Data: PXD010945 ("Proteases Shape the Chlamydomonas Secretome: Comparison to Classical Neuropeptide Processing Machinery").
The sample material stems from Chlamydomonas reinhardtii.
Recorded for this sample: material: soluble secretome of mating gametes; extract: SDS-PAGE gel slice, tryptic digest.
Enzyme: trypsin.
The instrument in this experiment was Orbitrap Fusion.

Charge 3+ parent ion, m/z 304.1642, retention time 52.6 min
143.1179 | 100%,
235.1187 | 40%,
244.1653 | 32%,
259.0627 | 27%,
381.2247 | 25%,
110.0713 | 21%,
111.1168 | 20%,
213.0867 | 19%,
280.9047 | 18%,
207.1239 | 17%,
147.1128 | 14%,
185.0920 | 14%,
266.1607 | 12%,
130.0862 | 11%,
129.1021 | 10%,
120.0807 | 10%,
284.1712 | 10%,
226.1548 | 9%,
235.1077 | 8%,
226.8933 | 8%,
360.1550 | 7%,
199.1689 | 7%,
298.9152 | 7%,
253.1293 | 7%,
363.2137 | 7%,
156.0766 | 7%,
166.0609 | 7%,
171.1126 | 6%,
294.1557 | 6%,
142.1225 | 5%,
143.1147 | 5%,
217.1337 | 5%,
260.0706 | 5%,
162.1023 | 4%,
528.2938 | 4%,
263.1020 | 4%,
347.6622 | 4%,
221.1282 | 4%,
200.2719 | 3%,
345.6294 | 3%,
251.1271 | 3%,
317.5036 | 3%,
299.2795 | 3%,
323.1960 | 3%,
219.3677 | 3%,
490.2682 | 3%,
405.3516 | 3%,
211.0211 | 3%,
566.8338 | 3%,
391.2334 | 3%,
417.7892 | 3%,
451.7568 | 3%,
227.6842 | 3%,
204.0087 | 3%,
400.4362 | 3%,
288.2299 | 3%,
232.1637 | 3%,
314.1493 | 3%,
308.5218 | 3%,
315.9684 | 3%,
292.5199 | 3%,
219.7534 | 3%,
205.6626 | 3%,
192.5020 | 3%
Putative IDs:
1) GIPDFPHK	confident, 98%
Molecular formula: C43H63N11O11
Precursor error: -0.1 ppm
Bond coverage: 5 of 7
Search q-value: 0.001
Taxon: Chlamydomonas reinhardtii
Neutral mass: 909.471 Da
Annotated peaks:
143.1179 | 100% a2,
235.1187 | 40% ?,
244.1653 | 32% ?,
259.0627 | 27% ?,
381.2247 | 25% y3,
110.0713 | 21% H immonium,
111.1168 | 20% ?,
213.0867 | 19% ?,
280.9047 | 18% ?,
207.1239 | 17% ?,
147.1128 | 14% y1,
185.0920 | 14% ?,
266.1607 | 12% y2-H2O,
130.0862 | 11% y1-NH3,
129.1021 | 10% y1-H2O,
120.0807 | 10% F immonium,
284.1712 | 10% y2,
226.1548 | 9% ?,
235.1077 | 8% ?,
226.8933 | 8% ?,
360.1550 | 7% int(PDF),
199.1689 | 7% ?,
298.9152 | 7% ?,
253.1293 | 7% ?,
363.2137 | 7% y3-H2O,
156.0766 | 7% ?,
166.0609 | 7% ?,
171.1126 | 6% b2,
294.1557 | 6% ?,
142.1225 | 5% ?,
143.1147 | 5% ?,
217.1337 | 5% ?,
260.0706 | 5% ?,
162.1023 | 4% ?,
528.2938 | 4% y4,
263.1020 | 4% ?,
347.6622 | 4% ?,
221.1282 | 4% ?,
200.2719 | 3% ?,
345.6294 | 3% ?,
251.1271 | 3% ?,
317.5036 | 3% ?,
299.2795 | 3% ?,
323.1960 | 3% ?,
219.3677 | 3% ?,
490.2682 | 3% ?,
405.3516 | 3% ?,
211.0211 | 3% ?,
566.8338 | 3% ?,
391.2334 | 3% ?,
417.7892 | 3% ?,
451.7568 | 3% ?,
227.6842 | 3% ?,
204.0087 | 3% ?,
400.4362 | 3% ?,
288.2299 | 3% ?,
232.1637 | 3% ?,
314.1493 | 3% ?,
308.5218 | 3% ?,
315.9684 | 3% ?,
292.5199 | 3% ?,
219.7534 | 3% ?,
205.6626 | 3% ?,
192.5020 | 3% ?